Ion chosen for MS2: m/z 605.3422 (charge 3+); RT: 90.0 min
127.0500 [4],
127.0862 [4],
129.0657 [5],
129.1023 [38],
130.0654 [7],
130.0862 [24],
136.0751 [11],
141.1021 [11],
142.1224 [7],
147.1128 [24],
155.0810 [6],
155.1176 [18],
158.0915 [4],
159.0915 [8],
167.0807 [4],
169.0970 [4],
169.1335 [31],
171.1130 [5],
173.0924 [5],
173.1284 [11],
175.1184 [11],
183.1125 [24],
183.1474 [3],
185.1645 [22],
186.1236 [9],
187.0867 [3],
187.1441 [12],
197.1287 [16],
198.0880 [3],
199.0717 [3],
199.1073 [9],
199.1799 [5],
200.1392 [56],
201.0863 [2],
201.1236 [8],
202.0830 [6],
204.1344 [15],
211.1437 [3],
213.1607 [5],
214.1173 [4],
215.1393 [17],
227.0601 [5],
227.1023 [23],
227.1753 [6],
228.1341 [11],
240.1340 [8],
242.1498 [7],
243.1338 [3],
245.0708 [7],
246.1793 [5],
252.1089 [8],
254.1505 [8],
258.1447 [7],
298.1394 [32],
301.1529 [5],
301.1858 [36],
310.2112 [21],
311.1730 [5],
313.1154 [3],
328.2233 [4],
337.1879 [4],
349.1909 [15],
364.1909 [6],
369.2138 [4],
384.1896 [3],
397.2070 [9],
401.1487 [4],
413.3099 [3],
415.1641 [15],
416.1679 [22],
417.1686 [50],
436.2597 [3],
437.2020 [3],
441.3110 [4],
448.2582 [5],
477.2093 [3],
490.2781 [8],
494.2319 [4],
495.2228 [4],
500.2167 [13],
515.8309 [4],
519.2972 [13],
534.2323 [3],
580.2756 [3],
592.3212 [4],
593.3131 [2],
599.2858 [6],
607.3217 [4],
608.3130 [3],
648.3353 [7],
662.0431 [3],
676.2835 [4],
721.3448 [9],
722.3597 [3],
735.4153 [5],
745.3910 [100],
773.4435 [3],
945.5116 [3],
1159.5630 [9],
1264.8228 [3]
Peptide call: LTLLQSNVTVPEAVCVK (firm)
Modifications: none | Formula: C80H140N20O25S | Share of listed intensity explained: 37% | Bond coverage: 11 of 16 | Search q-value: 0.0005 | Source protein: Lactonase, 7-bladed beta-propeller family protein (BG04_2595, A0A0B6AJR8) | Species: Priestia megaterium
Peak assignments:
* 147.1128 = y1 +K
* 246.1793 = y2 +V
* 349.1909 = y3 +C
* 448.2582 = y4 +V
* 519.2972 = y5 +A
* 648.3353 = y6 +E
* 745.3910 = y7 +P
* 945.5116 = y9 +TV
* 215.1393 = b2 +LT
* 328.2233 = b3 +L
* 441.3110 = b4 +L
* 129.1023 = y1-H2O
* 130.0862 = y1-NH3
* 364.1909 = y7-H2O^2
* 197.1287 = b2-H2O
* 310.2112 = b3-H2O
* 187.1441 = a2
* 413.3099 = a4
* 298.1394 = int. PEA
* 301.1529 = int. SNV
* 397.2070 = int. VPEA
* 500.2167 = int. PEAVC
* 599.2858 = int. PEAVCV

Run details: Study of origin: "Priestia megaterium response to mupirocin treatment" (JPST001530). Sample: Priestia megaterium NBRC 15308 = ATCC 14581. Sample details: strain: NBRC 15308 (ATCC 14581). Protein digestion was performed with trypsin. Spectrometer: Q Exactive.